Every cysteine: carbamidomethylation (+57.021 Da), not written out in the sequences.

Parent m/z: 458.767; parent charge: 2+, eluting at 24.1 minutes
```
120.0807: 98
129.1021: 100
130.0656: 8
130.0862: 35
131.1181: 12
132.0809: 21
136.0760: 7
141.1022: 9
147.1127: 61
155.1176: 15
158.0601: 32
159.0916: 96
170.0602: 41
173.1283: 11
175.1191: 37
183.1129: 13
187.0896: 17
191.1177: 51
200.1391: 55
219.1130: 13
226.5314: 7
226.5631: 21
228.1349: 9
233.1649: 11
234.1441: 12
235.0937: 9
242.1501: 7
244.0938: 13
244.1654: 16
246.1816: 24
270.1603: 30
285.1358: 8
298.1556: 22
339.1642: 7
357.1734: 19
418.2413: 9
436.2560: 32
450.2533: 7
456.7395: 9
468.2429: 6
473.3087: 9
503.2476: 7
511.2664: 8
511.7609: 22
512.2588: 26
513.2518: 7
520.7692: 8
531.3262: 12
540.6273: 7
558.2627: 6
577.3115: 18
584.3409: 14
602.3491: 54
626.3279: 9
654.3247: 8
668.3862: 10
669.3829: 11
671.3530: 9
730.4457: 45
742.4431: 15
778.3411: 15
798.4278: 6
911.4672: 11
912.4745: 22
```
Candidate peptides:
- WKENIVK, confident
Modified residues: none
Monoisotopic mass: 915.5178 Da
Bond coverage: 6 of 6
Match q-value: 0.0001
From protein: Spermidine/putrescine-binding periplasmic protein (Ferpe_1698, H9UE12)
Residues: 201-207
Labelled peaks:
  129.10 y1-H2O
  130.09 y1-NH3
  147.11 y1
  159.09 Imm-W
  246.18 y2
  298.16 b2-NH3
  450.25 p-NH3(2+)
  473.31 y4
  558.26 b4
  584.34 y5-H2O
  602.35 y5
  654.32 b5-NH3
  671.35 b5
  730.45 y6
Apparently also in the isolation window: AFLQNEHLKDR, 3+, precursor 457.58. Ions: y1 175.12, b2 219.11, y3 418.24, y4 531.33, y5 668.39, y7 911.47

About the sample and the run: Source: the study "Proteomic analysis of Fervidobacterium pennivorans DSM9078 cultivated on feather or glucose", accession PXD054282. This sample is of Fervidobacterium pennivorans DSM 9078 origin. Cleavage enzyme: trypsin. The mass spectrometer used for acquisition was Orbitrap Exploris 480.